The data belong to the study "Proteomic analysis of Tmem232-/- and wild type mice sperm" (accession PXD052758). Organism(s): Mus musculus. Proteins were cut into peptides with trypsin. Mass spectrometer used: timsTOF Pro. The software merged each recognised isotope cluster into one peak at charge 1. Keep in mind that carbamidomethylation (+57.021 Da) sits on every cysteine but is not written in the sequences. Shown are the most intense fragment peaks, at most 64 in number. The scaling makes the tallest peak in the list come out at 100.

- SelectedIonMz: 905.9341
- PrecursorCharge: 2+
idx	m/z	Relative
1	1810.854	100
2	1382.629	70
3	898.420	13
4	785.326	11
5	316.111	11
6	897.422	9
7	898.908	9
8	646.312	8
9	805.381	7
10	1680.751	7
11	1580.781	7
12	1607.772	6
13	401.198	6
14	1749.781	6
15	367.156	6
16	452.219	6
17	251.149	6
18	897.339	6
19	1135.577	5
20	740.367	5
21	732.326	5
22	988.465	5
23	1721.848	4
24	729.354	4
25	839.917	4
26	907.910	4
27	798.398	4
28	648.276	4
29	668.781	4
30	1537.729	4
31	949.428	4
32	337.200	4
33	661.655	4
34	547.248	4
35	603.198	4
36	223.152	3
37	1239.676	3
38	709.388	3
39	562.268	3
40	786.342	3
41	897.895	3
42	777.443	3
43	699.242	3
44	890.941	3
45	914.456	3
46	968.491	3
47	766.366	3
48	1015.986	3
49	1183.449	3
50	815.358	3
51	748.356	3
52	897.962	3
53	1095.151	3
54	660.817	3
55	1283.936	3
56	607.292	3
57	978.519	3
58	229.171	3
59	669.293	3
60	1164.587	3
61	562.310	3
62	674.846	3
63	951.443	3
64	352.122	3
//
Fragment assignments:
223.152  a2
251.149  b2
337.200  a3
452.219  b4
648.276  y6
674.846  b12(2+)
740.367  b13(2+)
785.326  y7
839.917  b15(2+)
897.422  p-17(2+)
898.420  y8
1607.772  b14
1810.854  p
Interpretation: HLNSYINALHQGMQAN
Match probability: 0.99
PTMs: none
Formula: C77H119N25O24S
Monoisotopic mass: 1809.8581 Da
Precursor error: -2.4 ppm
Intensity explained: 38%
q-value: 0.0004
Protein match: Glucose-6-phosphate 1-dehydrogenase 2 (G6pd2, P97324)
Position in protein: 120-135
Observed mass: 1809.854 Da
Stretches of unproven order: H1-L2, N3-S4, Y5-A8, Q11-G12